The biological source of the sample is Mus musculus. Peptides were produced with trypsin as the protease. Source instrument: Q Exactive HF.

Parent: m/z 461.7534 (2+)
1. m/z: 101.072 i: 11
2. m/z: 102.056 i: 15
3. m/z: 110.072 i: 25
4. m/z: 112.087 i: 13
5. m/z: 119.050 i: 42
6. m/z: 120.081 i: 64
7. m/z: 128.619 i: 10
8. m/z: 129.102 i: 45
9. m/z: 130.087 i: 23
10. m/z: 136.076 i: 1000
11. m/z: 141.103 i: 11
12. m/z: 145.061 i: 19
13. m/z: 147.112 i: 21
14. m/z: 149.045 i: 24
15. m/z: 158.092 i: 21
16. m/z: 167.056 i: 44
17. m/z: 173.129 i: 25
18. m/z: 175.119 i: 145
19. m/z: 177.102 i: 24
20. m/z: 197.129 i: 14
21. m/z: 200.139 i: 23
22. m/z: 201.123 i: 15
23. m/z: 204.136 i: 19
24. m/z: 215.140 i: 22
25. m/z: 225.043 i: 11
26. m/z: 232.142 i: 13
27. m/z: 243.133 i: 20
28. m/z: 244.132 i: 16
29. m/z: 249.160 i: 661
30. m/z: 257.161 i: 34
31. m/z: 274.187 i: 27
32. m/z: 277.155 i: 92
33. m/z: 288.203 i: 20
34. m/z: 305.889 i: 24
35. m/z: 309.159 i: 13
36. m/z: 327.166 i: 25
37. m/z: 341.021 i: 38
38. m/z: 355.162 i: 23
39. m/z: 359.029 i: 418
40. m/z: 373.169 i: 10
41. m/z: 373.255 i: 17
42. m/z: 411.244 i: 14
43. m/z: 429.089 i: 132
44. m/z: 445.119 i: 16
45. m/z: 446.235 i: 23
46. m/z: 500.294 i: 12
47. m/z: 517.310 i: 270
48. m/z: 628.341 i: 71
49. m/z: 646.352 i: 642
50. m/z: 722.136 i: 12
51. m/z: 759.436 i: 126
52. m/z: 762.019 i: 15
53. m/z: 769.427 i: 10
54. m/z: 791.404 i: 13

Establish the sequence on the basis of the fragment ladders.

For the precursor at m/z 461.7534 in charge state 2+, the neutral mass is 921.492 Da.

The y ions, taken from the C-terminus, build up from water plus a proton (19.018):
y1 175.119: +156.101 = R
y2 274.187: +99.068 = V
y3 373.255: +99.068 = V
y5 517.310: +144.055 = tentatively G + S, order unknown
y6 646.352: +129.042 = E
y7 759.436: +113.084 = L/I
From: last y ion; to: whole peptide (MH+); difference: 163.06 = Y

The steps fix YLE[144.055]VVR, where a mass stands for residues that they leave open. L = Leu or Ile.

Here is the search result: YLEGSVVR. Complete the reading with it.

The gap of 144.055 is GS, calculated 144.053.
Whole peptide: calculated 921.492 Da, measured 921.492.

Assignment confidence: very strong
Peak assignments: imm(E) (102.056), imm(R-17) (112.087), imm(Y) (136.076), internal GS (145.061), y1-17 (158.092), y1 (175.119), internal LE-28 (215.140), internal LE (243.133), a2 (249.160), y2-17 (257.161), y2 (274.187), b2 (277.155), internal EGSV (373.169), y3 (373.255), y5 (517.310), y6-18 (628.341), y6 (646.352), y7 (759.436)